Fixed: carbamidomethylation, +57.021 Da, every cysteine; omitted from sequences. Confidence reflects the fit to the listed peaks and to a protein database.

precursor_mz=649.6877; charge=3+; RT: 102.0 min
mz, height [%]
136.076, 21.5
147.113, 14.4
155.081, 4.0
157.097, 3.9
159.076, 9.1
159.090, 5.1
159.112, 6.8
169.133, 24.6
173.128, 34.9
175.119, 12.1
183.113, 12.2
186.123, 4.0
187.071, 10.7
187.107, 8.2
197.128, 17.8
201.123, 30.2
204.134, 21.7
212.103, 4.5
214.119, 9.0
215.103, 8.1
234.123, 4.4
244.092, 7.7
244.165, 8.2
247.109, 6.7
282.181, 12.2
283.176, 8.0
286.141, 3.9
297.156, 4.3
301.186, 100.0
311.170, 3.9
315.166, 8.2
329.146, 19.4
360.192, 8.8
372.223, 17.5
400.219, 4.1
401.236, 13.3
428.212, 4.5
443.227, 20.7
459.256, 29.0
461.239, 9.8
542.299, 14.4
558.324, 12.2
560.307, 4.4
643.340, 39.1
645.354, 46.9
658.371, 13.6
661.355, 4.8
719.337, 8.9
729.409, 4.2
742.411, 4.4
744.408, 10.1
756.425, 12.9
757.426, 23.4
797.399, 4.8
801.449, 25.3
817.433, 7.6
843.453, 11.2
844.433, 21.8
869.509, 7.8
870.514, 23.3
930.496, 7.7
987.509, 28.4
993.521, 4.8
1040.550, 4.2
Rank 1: VTVTPVYTVGEGVSVSAPGK
P(correct): 99%
Monoisotopic mass: 1946.0361 Da; Error: +2.7 ppm; Matched intensity: 63%; From protein: Collagen alpha-1(XIV) chain (Col14a1, Q80X19); Order not fixed by the main ion series: V1-T2, V3-T4, P5-V9, G12-V13
Identified fragments: {"y1": 147.113, "y2": 204.134, "y3": 301.186, "y4": 372.223, "y5": 459.256, "y6": 558.324, "y7": 645.354, "y9": 801.449, "y10": 930.496, "y11": 987.509, "b2": 201.123, "b4": 401.236, "y2-H2O": 186.123, "y2-NH3": 187.107, "y3-H2O": 283.176, "b2-H2O": 183.113, "b3-H2O": 282.181, "b7-H2O": 742.411, "b8-H2O": 843.453, "a2": 173.128, "PG internal": 155.081, "VG internal": 157.097, "SA internal": 159.076, "PV-CO internal": 169.133, "GE internal": 187.071, "PV internal": 197.128, "GEG internal": 244.092, "VGE internal": 286.141, "PVY internal": 360.192, "TPVY internal": 461.239, "PVYTV internal": 560.307, "imm. Y": 136.076}

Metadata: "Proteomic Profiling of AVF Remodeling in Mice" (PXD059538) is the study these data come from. Sampled organism(s): Mus musculus. Peptides were produced with trypsin as the protease. Note that the instrument was Q Exactive HF.